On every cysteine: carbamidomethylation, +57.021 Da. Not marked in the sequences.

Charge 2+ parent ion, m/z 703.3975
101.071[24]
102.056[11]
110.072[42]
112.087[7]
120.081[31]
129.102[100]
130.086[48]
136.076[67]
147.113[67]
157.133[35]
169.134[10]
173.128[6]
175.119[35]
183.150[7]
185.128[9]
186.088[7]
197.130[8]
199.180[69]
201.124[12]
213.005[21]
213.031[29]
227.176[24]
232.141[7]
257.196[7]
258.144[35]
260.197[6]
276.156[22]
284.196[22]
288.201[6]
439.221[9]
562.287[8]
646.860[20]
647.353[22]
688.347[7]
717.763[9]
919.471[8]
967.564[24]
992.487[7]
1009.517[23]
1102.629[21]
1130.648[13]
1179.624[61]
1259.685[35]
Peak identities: 147.113 is y1+; 276.156 is y2+; 439.221 is y3+; 1009.517 is y8+; 1179.624 is y10+; 646.860 is y11++; 227.176 is b2+; 284.196 is b3+; 967.564 is b9+; 1130.648 is b10+; 1259.685 is b11+; 129.102 is y1-H2O+; 130.086 is y1-NH3+; 258.144 is y2-H2O+; 992.487 is y8-NH3+; 199.180 is a2+; 169.134 is int PV-CO; 173.128 is int LS-CO; 197.130 is int PV; 201.124 is int LS; 102.056 is imm E; 112.087 is imm R-NH3; 136.076 is imm Y
Sequence: LLGLSRPVMYEK
Confidence: confident
Other possibilities: none in contention
Molecular formula: C64H108N16O17S | Mass error: +0.4 ppm | From protein: C-type lectin domain-containing protein (DPMN_100964, A0A9D4LK73) | Neutral mass: 1404.780 Da | Stretches of unproven order: S5-M9

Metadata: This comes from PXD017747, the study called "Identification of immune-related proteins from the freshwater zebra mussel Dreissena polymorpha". This sample is of Dreissena polymorpha origin. The proteins were cleaved with trypsin. Instrument for these spectra: Q Exactive HF.